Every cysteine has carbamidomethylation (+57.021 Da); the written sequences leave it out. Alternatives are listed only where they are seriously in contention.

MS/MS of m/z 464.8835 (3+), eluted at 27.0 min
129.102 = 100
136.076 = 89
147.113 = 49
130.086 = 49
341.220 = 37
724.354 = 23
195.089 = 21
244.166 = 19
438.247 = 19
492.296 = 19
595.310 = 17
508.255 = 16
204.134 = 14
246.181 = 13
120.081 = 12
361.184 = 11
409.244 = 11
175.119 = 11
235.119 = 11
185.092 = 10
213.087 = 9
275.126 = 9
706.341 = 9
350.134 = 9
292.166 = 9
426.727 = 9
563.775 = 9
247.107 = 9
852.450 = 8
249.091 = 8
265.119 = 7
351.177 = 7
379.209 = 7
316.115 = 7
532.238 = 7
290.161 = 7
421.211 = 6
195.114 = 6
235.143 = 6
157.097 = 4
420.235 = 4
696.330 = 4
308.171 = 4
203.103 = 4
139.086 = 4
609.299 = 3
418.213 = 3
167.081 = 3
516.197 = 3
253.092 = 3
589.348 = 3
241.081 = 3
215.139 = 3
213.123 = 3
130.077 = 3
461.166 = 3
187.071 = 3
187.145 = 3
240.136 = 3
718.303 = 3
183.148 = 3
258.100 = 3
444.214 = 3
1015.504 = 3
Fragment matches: y(1) +K (147.113), y(2) +V (246.181), y(3) +Y (409.244), y(5) +GE (595.310), y(6) +E (724.354), y(7) +K (852.450), y(7)++ (426.727), y(8) +Y (1015.504), y(8)++ (508.255), b(2) +M(+15.99)T (249.091), y(1)-H2O (129.102), y(1)-NH3 (130.086), y(6)-H2O (706.341), y(7)-NH3++ (418.213), y(9)-H2O++ (563.775), b(2)-CH4SO (185.092), a(3) (350.134), internal EG (187.071), internal YK (292.166), internal EGE (316.115), internal EYK (421.211), Imm-Y (136.076)
Ranked matches:
- M(+15.99)TEYKEGEYVK, probability 0.99
Intensity explained: 59%
Cleavages seen: 8 of 10
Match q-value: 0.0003
Protein match: Peptide ABC transporter, peptide-binding protein OppA (oppA, Q73NT1)
Residues: 210-220
Taxon: Treponema denticola
Order not shown by the fragments: M1-T2, G7-E8

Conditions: organism=Treponema denticola ATCC 35405. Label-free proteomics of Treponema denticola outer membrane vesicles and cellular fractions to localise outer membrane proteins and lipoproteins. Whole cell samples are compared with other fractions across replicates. Recorded for this sample: strain: ATCC 35405. Digestion protease: trypsin. MS2 spectra: HCD, acquired on Q Exactive.